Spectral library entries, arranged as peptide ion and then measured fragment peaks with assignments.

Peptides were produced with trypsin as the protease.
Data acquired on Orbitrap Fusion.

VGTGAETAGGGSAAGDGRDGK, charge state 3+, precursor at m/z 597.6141
147.113 0.07 [y1+]
157.097 0.15 [b2+]
159.076 0.12 [int. GT]
163.697 0.06
165.886 0.08
173.454 0.18
173.463 0.17
198.640 0.07
204.135 0.20 [y2+]
215.139 0.20
258.144 0.14 [b3+]
272.166 0.08
287.137 0.10 [int. GTGA]
340.198 0.09
341.144 0.10
366.178 0.10
368.192 0.13 [b5-H2O+]
387.680 0.09
462.401 0.09
467.221 0.09 [y10++]
478.727 0.15
482.585 0.11
482.780 0.11
482.914 0.11
517.246 0.10
524.252 0.12
525.742 0.11
532.283 0.22 [y5+]
533.576 0.11
535.261 0.16
535.752 0.15
539.584 0.24
544.281 0.10
544.776 0.16
552.755 0.54 [y13++]
558.587 0.34
570.240 0.11
576.937 0.20
580.274 0.19
588.274 0.56 [y14++]
591.611 0.33 [precursor-H2O+++]
638.797 0.65 [y15++]
639.792 0.17
669.319 0.10 [b8-H2O+]
694.311 0.21 [y16-H2O++]
703.320 0.58 [y16++]
731.351 0.14
738.837 0.37 [y17++]
758.851 0.14
767.347 0.62 [y18++]
775.367 0.40 [y8+]
817.870 0.25 [y19++]
837.371 0.15 [y20-H2O++]
840.363 0.14
846.390 1.00
933.453 0.11
952.436 0.15
956.455 0.13
990.450 0.10 [y11+]
1104.502 0.30 [y13+]
1274.521 0.11
Probability: 0.99

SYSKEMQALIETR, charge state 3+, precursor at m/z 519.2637
136.075 0.57 [Y immonium]
147.113 0.10
149.045 0.13
167.055 0.10
171.112 0.13
173.427 0.19
175.119 0.36 [y1+]
189.087 0.16
216.134 0.14 [int. SK]
217.082 0.12
223.108 1.00 [a2+]
242.150 0.11
249.160 0.47
251.102 0.14 [b2+]
276.167 0.46 [y2+]
277.156 0.09
281.051 0.22
299.062 0.72
326.113 0.23
344.976 0.09
359.028 0.10
397.713 0.17
405.209 0.49 [y3+]
415.037 0.30
431.737 0.14
446.235 0.21
483.764 0.09
489.239 0.21
496.219 0.41
510.253 0.38
545.303 0.12
561.969 0.11
595.279 0.09 [b5+]
599.663 0.20
604.277 0.13
609.823 0.10 [y10++]
618.797 0.10
631.377 0.53 [y5+]
632.828 0.10
644.832 0.13 [y11-NH3++]
653.345 0.41 [y11++]
654.016 0.12
666.324 0.09
675.310 0.11
678.367 0.14
678.867 0.19
684.351 0.12
689.841 0.10
690.345 0.16
693.330 0.12
702.415 0.43 [y6+]
726.317 0.11 [b6+]
730.384 0.10
755.378 0.09
785.425 0.11
830.466 0.10 [y7+]
841.947 0.12
842.447 0.39
854.373 0.10 [b7+]
862.465 0.25
925.407 0.26 [b8+]
961.516 0.10 [y8+]
966.521 0.15
1090.550 0.16 [y9+]
Probability: 0.99

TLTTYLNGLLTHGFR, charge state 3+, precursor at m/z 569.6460
145.096 0.16
173.092 0.12
173.129 0.10
173.452 0.81
185.091 0.11
187.144 1.00 [a2+]
199.180 0.13
201.123 0.16
212.917 0.09
215.138 0.28 [b2+]
249.160 0.11
284.197 0.10 [int. GLL]
288.201 0.11
346.839 0.10
379.209 0.17 [y3+]
385.934 0.11
395.059 0.11
399.215 0.19
416.297 0.23
453.562 0.11
483.349 0.12
484.270 0.39
540.813 0.39
597.355 0.28
617.318 0.35 [y5+]
645.860 0.18 [y11++]
652.852 0.13
661.873 0.40
696.374 0.15 [y12++]
724.377 0.14
730.402 0.29 [y6+]
746.898 0.38 [y13++]
754.886 0.15
784.974 0.14
797.412 0.22
814.484 0.15
853.405 0.56
882.415 0.19
883.414 0.22
900.507 0.22 [y8+]
973.551 0.18
1014.549 0.30 [y9+]
1081.523 0.14
Probability: 0.99

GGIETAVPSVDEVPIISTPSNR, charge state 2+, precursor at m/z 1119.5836
161.935 0.02
169.133 0.02
173.450 0.19
175.119 0.03 [y1+]
186.016 0.02
193.837 0.02
213.087 0.02
239.365 0.03
357.177 0.03 [b4+]
370.244 0.05
383.192 0.03
398.170 0.03
434.245 0.02
440.218 0.04 [b5-H2O+]
444.238 0.03
469.267 0.05
472.303 0.03
473.248 0.11 [y4+]
481.279 0.05
483.044 0.03
483.152 0.04
483.238 0.05
497.236 0.04
501.270 0.04 [a6+]
511.252 0.24 [b6-H2O+]
512.249 0.04
528.229 0.03 [int. PSVDE]
529.260 0.23 [b6+]
565.297 0.06
574.295 0.06 [y5+]
582.324 0.05
583.310 0.04
600.337 0.11 [a7+]
610.319 0.32 [b7-H2O+]
627.300 0.05 [int. PSVDEV]
628.330 0.25 [b7+]
661.328 0.14 [y6+]
662.320 0.04
690.403 0.03
700.668 0.03
728.360 0.02
774.407 0.06 [y7+]
800.028 0.03
805.925 0.06 [y15++]
889.956 0.05
890.469 0.03
943.246 0.03
984.547 0.46 [y9+]
1083.619 0.05 [y10+]
1183.595 0.03
1212.661 0.07 [y11+]
1227.545 0.03
1238.008 0.04
1253.655 0.04
1254.621 0.05 [b13+]
1327.676 0.07 [y12+]
1417.935 0.03
1593.803 0.04 [y15-NH3+]
1610.836 1.00 [y15+]
1710.859 0.03
1923.766 0.03
Probability: 0.99

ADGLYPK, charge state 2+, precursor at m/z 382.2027
84.080 0.16 [K-NH3 immonium]
86.096 0.48 [L/I immonium]
101.107 0.03 [K immonium]
102.055 0.06
110.071 0.04
115.086 0.08
120.080 0.08
129.102 0.31 [y1-H2O+]
130.086 0.13 [y1-NH3+]
132.065 0.03
136.075 0.29 [Y immonium]
141.054 0.02
141.065 0.40
143.117 0.05
144.101 0.03
147.112 0.23 [y1+]
157.133 0.05
159.076 0.27 [a2+]
159.091 0.03
160.060 0.03
166.086 0.02
169.060 0.02 [b2-H2O+]
173.426 0.17
175.118 0.09
185.091 0.02
187.071 0.23 [b2+]
187.107 0.04
187.143 0.05
197.128 0.03
199.180 0.18
205.118 0.05
213.088 0.02
226.155 0.13 [y2-H2O+]
227.176 0.03
240.134 0.05
244.092 0.06 [b3+]
244.165 1.00 [y2+]
247.109 0.03
249.160 0.02
258.144 0.03
261.124 0.02 [int. YP]
286.140 0.10 [int. DGL]
292.131 0.03
309.173 0.05
311.171 0.14
329.184 0.03
334.162 0.03
345.224 0.03
374.218 0.02
390.208 0.04
401.217 0.03
407.229 0.24 [y3+]
417.243 0.05
435.208 0.02
528.276 0.03
536.259 0.05
537.279 0.16
553.274 0.03
577.336 0.31 [y5+]
604.293 0.02
650.362 0.07
674.348 0.04 [y6-H2O+]
692.361 0.15 [y6+]
700.340 0.03
Probability: 0.99